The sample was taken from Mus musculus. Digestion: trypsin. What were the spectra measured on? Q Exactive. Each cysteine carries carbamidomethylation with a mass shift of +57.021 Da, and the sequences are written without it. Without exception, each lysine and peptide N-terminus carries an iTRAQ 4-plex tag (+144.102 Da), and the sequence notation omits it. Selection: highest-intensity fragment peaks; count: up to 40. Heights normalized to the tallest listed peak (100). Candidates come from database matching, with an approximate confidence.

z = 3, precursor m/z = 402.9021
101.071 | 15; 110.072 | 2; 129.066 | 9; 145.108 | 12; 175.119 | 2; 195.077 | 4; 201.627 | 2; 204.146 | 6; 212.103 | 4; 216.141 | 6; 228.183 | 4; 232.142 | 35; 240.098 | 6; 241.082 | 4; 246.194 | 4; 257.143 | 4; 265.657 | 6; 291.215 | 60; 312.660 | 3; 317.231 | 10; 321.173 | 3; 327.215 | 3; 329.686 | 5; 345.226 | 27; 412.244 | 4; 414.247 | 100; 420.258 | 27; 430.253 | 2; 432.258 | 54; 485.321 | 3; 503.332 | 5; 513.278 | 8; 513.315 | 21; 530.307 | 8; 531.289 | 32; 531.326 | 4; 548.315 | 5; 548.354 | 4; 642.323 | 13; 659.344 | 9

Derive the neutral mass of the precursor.
1205.684 Da, from (m/z − 1.00728) × 3.

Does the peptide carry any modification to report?
No, there is none to report.

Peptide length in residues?
8 residues in total.

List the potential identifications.
SISVQQEK
Match confidence: 0.99

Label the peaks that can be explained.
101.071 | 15 [Q immonium]; 110.072 | 2 [?]; 129.066 | 9 [?]; 145.108 | 12 [cleaved tag]; 175.119 | 2 [?]; 195.077 | 4 [?]; 201.627 | 2 [y2-18^2]; 204.146 | 6 [a1]; 212.103 | 4 [?]; 216.141 | 6 [?]; 228.183 | 4 [?]; 232.142 | 35 [b1]; 240.098 | 6 [?]; 241.082 | 4 [?]; 246.194 | 4 [?]; 257.143 | 4 [?]; 265.657 | 6 [y3-18^2]; 291.215 | 60 [y1]; 312.660 | 3 [?]; 317.231 | 10 [a2]; 321.173 | 3 [?]; 327.215 | 3 [b2-18]; 329.686 | 5 [y4-18^2]; 345.226 | 27 [b2]; 412.244 | 4 [?]; 414.247 | 100 [b3-18]; 420.258 | 27 [y2]; 430.253 | 2 [?]; 432.258 | 54 [b3]; 485.321 | 3 [?]; 503.332 | 5 [a4]; 513.278 | 8 [?]; 513.315 | 21 [b4-18]; 530.307 | 8 [y3-18]; 531.289 | 32 [y3-17]; 531.326 | 4 [b4]; 548.315 | 5 [y3]; 548.354 | 4 [?]; 642.323 | 13 [?]; 659.344 | 9 [y4-17]